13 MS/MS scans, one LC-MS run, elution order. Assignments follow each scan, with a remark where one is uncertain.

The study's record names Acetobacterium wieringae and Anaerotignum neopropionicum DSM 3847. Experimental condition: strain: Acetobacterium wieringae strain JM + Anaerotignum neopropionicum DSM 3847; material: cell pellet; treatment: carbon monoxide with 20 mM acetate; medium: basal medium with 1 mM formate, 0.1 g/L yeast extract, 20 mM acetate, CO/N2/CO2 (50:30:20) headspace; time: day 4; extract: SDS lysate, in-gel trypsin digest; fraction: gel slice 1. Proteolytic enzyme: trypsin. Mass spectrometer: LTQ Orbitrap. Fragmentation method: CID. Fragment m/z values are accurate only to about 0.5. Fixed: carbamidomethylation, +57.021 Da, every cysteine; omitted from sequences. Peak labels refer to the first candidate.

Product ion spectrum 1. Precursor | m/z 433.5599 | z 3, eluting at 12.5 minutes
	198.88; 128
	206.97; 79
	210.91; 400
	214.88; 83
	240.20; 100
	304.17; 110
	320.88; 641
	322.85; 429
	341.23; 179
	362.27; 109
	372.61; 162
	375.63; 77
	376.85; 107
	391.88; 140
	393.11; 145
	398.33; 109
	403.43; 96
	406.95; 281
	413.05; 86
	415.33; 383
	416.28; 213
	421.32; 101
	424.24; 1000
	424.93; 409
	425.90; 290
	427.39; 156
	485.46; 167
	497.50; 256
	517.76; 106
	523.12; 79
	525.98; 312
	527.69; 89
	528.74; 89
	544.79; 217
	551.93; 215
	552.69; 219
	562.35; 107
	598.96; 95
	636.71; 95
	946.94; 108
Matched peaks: no assignments
Top candidate: unknown

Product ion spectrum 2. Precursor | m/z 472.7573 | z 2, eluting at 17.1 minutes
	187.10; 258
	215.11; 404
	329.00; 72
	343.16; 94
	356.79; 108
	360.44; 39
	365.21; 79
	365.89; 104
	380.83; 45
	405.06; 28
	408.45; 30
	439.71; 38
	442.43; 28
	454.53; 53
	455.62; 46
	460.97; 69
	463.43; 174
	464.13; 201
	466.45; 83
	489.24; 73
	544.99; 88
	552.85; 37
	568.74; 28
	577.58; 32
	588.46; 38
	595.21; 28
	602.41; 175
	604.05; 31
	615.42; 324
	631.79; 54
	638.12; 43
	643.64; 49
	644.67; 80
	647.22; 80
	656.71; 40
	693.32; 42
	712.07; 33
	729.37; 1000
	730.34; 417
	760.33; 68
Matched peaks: 489.24 y_4, 602.41 y_5 +L, 365.89 y_6(2+) +Q, 215.11 b_2 +DV, 343.16 b_3 +Q, 356.79 y_6-H2O(2+), 187.10 a_2
Top candidate: DVQLENVK, 60%; else another sequence or form, 40%

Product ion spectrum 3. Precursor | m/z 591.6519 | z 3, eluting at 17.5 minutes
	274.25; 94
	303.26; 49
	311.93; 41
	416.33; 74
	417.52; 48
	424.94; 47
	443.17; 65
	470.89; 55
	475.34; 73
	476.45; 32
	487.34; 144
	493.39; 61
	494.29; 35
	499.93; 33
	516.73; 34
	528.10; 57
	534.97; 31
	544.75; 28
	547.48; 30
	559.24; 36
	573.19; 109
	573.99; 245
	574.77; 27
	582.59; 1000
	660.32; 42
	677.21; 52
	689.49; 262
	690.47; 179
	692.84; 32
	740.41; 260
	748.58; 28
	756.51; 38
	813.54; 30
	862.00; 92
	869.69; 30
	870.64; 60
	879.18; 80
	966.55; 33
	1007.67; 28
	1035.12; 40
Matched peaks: no assignments
Top candidate: not identified

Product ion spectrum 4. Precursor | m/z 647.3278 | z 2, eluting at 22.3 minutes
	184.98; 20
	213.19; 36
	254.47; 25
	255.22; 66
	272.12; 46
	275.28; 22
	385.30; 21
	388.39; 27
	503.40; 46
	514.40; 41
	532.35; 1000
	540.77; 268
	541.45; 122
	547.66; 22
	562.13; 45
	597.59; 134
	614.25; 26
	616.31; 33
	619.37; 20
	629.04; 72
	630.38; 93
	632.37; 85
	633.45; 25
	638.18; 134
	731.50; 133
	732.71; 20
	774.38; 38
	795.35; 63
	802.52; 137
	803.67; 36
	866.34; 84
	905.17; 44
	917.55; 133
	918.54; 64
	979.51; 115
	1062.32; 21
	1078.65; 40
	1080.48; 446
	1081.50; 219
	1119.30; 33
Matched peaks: no assignments
Top candidate: no peptide assigned

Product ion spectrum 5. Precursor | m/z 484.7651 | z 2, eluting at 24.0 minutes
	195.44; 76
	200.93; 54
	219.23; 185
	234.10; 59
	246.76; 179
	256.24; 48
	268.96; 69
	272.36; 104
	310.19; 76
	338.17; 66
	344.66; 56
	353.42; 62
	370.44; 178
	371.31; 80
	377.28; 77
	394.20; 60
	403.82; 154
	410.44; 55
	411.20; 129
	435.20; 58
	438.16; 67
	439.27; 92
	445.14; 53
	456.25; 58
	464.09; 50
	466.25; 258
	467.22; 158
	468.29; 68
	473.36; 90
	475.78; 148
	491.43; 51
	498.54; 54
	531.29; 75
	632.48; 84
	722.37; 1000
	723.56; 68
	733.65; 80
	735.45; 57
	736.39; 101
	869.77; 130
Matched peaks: 310.19 y_2 +YK, 438.16 y_4 +GA, 722.37 y_7 +GNI, 435.20 y_8(2+) +F, 531.29 b_5, 219.23 a_2, 475.78 parent-H2O(2+), 723.56 y_7 iso1
Top candidate: VFGNIGAYK, 55%; else another sequence or form, 45%

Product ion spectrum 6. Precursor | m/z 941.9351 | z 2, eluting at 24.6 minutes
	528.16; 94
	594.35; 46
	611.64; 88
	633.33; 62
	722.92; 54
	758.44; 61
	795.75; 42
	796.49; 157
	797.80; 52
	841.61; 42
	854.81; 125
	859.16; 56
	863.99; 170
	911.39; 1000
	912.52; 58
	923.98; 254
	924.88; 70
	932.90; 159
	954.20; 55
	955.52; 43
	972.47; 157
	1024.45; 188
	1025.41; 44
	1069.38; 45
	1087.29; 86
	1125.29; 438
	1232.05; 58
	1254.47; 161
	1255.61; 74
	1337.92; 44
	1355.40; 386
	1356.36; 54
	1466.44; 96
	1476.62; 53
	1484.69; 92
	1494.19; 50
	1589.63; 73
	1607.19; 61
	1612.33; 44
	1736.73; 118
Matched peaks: no assignments
Top candidate: unidentified

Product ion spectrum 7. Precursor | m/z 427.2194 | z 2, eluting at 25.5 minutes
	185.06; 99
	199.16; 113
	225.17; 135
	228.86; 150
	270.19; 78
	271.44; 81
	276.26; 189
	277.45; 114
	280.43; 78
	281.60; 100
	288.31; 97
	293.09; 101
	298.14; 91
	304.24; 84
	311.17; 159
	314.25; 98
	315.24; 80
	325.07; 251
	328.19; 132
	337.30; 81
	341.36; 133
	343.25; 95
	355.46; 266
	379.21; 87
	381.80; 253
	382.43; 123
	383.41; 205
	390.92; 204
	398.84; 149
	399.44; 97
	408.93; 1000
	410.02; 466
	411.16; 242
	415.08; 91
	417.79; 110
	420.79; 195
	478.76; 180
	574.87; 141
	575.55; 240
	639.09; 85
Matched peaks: no assignments
Top candidate: no peptide assigned

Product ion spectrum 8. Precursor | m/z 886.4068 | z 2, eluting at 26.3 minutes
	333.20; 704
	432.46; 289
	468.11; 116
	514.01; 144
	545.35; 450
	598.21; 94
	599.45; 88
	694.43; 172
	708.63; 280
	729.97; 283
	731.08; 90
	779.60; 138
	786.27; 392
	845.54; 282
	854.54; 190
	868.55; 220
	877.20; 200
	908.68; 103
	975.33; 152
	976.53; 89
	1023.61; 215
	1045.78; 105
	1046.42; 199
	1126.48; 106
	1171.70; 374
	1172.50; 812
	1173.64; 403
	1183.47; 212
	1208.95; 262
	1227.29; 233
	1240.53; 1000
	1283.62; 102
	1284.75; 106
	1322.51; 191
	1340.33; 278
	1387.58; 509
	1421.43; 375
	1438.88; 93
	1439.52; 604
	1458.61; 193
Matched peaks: 333.20 y_3 +SAR, 432.46 y_4 +V, 545.35 y_5 +L, 708.63 y_6 +Y, 779.60 y_7 +A, 908.68 y_8 +E, 1023.61 y_9 +D, 1183.47 y_10 +C, 1240.53 y_11 +G, 1387.58 y_12 +M[+15.9949], 694.43 y_12(2+), 1458.61 y_13 +A, 729.97 y_13(2+), 786.27 y_14(2+) +L, 1227.29 b_11, 1340.33 b_12 +L, 1439.52 b_13 +V, 975.33 b_9-H2O, 1046.42 b_10-H2O, 1322.51 b_12-H2O, 877.20 parent-H2O(2+), 976.53 b_9-H2O iso1
Top candidate: EALAM[+15.9949]GCDEAYLVSAR, 99%
PTMs: oxidation on M5; Calculated mass: 1770.7917 Da

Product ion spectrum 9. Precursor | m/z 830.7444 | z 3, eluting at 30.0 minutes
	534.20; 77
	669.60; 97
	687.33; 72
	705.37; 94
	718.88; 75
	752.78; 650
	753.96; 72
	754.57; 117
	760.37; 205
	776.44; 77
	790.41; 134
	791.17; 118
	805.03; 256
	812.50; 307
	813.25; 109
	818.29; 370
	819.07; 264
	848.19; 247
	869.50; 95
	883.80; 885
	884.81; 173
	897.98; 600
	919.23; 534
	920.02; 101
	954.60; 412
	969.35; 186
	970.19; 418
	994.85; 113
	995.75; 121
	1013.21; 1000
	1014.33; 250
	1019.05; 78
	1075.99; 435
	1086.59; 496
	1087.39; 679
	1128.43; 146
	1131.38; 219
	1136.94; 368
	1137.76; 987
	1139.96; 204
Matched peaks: no assignments
Top candidate: unknown

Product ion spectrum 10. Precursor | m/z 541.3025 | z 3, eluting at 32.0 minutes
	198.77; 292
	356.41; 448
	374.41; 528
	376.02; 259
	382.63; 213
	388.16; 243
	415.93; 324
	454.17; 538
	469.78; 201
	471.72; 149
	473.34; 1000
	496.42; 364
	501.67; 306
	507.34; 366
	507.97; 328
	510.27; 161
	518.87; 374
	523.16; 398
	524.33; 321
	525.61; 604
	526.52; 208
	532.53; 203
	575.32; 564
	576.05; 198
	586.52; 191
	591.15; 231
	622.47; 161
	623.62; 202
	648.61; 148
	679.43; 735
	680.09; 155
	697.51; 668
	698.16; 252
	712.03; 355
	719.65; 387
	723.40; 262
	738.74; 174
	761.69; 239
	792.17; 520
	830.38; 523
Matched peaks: no assignments
Top candidate: none found

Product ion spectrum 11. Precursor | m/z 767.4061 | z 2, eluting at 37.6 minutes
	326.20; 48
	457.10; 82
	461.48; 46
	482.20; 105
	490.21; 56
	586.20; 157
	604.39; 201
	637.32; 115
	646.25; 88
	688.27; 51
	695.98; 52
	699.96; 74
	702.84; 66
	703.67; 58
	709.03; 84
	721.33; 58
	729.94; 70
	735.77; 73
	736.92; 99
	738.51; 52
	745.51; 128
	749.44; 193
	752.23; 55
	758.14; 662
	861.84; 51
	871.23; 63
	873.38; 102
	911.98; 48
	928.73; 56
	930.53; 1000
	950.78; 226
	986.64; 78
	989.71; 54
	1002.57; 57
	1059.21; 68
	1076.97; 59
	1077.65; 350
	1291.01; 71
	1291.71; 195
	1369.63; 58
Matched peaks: 930.53 y_8, 1077.65 y_9 +F, 1291.71 y_11 +TL, 646.25 y_11(2+), 604.39 b_5, 637.32 y_11-H2O(2+), 326.20 b_3-H2O, 1369.63 b_12-H2O, 758.14 parent-H2O(2+)
Top candidate: IETLFPVEEESLK, 80%; else another sequence or form, 20%

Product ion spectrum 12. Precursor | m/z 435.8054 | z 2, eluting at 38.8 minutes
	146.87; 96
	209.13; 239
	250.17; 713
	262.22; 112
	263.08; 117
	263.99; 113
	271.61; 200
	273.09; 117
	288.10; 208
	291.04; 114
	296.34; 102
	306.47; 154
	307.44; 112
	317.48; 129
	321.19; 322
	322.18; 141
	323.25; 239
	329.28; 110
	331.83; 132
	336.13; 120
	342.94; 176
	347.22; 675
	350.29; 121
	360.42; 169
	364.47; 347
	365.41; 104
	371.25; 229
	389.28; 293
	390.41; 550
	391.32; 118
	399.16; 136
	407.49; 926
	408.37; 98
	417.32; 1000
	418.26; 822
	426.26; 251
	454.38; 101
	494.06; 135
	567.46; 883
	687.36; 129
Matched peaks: no assignments
Top candidate: no peptide assigned

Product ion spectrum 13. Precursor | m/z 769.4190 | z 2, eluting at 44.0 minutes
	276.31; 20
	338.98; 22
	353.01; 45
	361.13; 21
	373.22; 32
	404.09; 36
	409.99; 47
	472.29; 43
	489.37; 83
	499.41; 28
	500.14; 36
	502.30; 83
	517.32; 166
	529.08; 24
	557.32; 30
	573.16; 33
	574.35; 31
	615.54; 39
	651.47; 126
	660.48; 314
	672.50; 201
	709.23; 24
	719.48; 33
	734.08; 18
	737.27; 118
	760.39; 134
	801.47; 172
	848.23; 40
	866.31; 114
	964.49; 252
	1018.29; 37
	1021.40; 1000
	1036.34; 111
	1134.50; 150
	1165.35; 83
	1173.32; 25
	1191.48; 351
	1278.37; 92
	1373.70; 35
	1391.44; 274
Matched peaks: no assignments
Top candidate: unassigned